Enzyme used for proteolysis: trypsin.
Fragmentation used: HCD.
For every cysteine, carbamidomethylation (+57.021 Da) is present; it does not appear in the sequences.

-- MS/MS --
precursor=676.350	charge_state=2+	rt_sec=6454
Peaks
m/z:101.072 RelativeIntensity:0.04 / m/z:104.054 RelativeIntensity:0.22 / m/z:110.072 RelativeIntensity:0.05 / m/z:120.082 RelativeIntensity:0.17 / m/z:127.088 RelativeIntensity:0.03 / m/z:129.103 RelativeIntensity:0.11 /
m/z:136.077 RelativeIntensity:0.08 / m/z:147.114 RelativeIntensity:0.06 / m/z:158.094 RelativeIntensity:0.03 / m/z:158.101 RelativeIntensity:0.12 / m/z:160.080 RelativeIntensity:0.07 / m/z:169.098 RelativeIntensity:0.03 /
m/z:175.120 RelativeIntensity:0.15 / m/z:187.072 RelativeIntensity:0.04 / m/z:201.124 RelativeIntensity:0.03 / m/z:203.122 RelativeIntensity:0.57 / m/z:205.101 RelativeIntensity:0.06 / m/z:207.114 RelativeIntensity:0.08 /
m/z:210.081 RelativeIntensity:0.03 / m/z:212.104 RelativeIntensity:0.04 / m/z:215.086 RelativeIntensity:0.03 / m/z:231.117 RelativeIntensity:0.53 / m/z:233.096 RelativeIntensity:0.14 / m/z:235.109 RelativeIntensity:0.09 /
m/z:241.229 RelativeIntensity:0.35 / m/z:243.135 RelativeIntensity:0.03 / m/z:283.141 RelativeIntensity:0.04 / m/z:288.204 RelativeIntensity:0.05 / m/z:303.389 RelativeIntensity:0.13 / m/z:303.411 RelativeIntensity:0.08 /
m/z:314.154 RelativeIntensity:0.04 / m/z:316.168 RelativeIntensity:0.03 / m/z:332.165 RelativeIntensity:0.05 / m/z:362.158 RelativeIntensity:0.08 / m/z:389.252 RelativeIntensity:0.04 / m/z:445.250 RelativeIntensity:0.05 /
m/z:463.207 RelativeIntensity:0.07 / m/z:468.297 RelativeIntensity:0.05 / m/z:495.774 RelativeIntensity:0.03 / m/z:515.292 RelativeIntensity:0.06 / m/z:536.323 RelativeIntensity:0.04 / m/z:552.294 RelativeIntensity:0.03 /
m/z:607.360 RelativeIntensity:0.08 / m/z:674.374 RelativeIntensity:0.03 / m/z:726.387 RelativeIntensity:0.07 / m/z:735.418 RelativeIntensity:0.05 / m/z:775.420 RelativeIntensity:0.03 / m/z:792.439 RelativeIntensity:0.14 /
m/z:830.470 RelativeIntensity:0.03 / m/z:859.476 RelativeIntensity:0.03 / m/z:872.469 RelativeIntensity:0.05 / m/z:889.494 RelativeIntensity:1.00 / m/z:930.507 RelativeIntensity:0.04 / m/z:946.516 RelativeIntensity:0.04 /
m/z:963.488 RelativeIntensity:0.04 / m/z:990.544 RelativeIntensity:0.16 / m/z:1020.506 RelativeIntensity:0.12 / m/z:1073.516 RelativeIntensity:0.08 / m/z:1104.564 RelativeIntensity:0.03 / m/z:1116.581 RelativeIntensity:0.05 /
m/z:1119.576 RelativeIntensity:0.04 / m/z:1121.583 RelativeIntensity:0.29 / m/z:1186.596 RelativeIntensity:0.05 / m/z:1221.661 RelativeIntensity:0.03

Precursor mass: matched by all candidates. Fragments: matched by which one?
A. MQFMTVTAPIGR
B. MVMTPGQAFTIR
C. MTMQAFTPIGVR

Best fit: B
The b and y ions that match come to 1 for A, 15 for B and 3 for C.

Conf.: 99%
Assignments: 889.494 -> y8; 203.122 -> a2; 231.117 -> b2; 1121.583 -> y10; 104.054 -> imm. M; 120.082 -> imm. F; 990.544 -> y9; 175.120 -> y1; 233.096 -> MT internal; 792.439 -> y7; 362.158 -> b3; 607.360 -> y5; 463.207 -> b4; 205.101 -> MT-CO internal; 332.165 -> VMT internal; 445.250 -> y8²⁺; 735.418 -> y6; 288.204 -> y2; 872.469 -> y8-NH3; 283.141 -> PGQ internal; 389.252 -> y3; 101.072 -> imm. Q; 536.323 -> y4; 314.154 -> VMT-H2O internal; 215.086 -> MT-H2O internal; 552.294 -> y10-H2O²⁺; 495.774 -> y9²⁺; 775.420 -> y7-NH3; 1104.564 -> y10-NH3; 158.094 -> y1-NH3